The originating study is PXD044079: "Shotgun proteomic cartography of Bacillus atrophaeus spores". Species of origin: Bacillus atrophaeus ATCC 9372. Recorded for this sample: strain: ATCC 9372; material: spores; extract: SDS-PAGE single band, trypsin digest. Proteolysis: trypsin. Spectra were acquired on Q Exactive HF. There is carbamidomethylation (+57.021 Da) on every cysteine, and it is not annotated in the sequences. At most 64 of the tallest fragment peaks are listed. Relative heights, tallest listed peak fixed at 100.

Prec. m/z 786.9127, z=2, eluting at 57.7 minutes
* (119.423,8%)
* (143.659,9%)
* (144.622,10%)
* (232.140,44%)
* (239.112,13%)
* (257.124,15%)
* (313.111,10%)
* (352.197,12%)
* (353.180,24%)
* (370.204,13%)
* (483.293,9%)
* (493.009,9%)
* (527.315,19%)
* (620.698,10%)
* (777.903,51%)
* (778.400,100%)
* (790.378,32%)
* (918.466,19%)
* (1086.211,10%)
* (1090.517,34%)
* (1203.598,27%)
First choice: QQLLGDKGGVVMDGR, 90%
Modifications: none
Formula: C65H113N21O22S
Calculated monoisotopic mass: 1571.8090 Da
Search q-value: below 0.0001
Protein match: Cytidylate kinase (cmk, A0ABM5LY80)
Taxon: Bacillus atrophaeus
Observed mass: 1571.811 Da
Identified fragments: 778.40 = prec-NH3++ | 777.90 = prec-H2O++ | 232.14 = y2 | 1090.52 = y11 | 790.38 = y8 | 1203.60 = y12 | 353.18 = b3-NH3 | 918.47 = y9 | 257.12 = b2 | 370.20 = b3 | 239.11 = b2-H2O | 352.20 = b3-H2O | 483.29 = b4